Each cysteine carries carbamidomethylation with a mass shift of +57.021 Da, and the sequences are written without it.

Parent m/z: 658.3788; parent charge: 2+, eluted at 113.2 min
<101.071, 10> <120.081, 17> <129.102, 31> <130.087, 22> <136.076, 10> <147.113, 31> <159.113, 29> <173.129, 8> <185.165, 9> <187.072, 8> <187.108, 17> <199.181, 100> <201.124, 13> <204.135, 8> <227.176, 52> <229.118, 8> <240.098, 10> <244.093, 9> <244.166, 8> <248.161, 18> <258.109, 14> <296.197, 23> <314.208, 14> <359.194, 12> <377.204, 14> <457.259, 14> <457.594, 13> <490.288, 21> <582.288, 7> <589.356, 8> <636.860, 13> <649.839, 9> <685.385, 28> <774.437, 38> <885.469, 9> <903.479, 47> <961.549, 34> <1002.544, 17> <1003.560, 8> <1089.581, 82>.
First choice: LLSVEGQVIETK, probability 0.99
PTMs: none; Elemental formula: C58H102N14O20; Calculated monoisotopic mass: 1314.7395 Da; Mass error: +2.7 ppm; Bonds covered: 9 of 11; Protein match: Cytochrome P450 20A1 (CYP20A1, Q6UW02); Position in protein: 432-443; Taxon: Homo sapiens
Peaks accounted for: [(199.181, "a2"), (1089.581, "y10"), (227.176, "b2"), (903.479, "y8"), (774.437, "y7"), (147.113, "y1"), (129.102, "y1-H2O"), (159.113, "internal SV-CO"), (296.197, "b3-H2O"), (130.087, "y1-NH3"), (490.288, "y4"), (248.161, "y2"), (1002.544, "y9"), (187.108, "internal SV"), (377.204, "y3"), (314.208, "b3"), (201.124, "internal LS"), (359.194, "y3-H2O"), (101.071, "immonium Q"), (885.469, "y8-H2O"), (229.118, "internal VE"), (589.356, "y5"), (187.072, "internal EG"), (173.129, "internal LS-CO")]

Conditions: The sample derives from Homo sapiens. The sample: method: Q Exactive, LC-MS/MS. Fragment ions were generated by HCD.